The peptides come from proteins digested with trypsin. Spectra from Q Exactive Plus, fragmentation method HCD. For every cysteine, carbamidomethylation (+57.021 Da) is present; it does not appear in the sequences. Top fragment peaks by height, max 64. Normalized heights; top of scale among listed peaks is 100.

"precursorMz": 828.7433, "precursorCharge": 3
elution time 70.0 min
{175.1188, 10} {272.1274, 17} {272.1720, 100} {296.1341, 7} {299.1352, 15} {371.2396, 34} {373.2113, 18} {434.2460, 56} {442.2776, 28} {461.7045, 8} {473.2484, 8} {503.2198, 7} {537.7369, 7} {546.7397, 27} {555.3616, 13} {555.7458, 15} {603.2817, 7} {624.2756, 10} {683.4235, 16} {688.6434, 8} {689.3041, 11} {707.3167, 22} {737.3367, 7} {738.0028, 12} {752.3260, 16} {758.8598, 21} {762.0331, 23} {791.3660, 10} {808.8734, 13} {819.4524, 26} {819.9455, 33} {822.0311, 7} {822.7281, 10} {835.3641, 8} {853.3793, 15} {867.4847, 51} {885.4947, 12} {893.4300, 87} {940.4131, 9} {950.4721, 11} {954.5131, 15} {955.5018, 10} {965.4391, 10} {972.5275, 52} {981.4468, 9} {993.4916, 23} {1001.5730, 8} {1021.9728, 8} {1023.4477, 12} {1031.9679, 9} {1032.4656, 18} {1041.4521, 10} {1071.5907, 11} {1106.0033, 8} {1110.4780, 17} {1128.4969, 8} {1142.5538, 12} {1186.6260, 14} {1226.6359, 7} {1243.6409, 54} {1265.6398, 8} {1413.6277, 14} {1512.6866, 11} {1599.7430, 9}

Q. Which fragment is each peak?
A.
ion	m/z
y2	272.1720
y11	1243.6409
y8	972.5275
y3	371.2396
y4	442.2776
b14++	707.3167
b11-H2O	1110.4780
b7	752.3260
y6	683.4235
b8	853.3793
y8-H2O	954.5131
b11-H2O++	555.7458
y10	1186.6260
b14	1413.6277
y5	555.3616
b10-H2O	1023.4477
y7	885.4947
y9	1071.5907
b15	1512.6866
b10	1041.4521
b18++	965.4391
b16-H2O++	791.3660
y1	175.1188
b6	624.2756
y8-NH3	955.5018
precursor-H2O+++	822.7281
b16	1599.7430
b9	940.4131
b11	1128.4969
b9-H2O++	461.7045
b8-H2O	835.3641
b19++	1021.9728
y11-NH3	1226.6359
b3	296.1341

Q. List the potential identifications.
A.
1. ASHAEQQTSTSLGDVSW[+15.9949]QIAVPR (prob. 0.90)

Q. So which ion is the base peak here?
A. The peak at m/z 272.1720 belongs to y2, i.e. the last 2 residues (PR), charge 1+.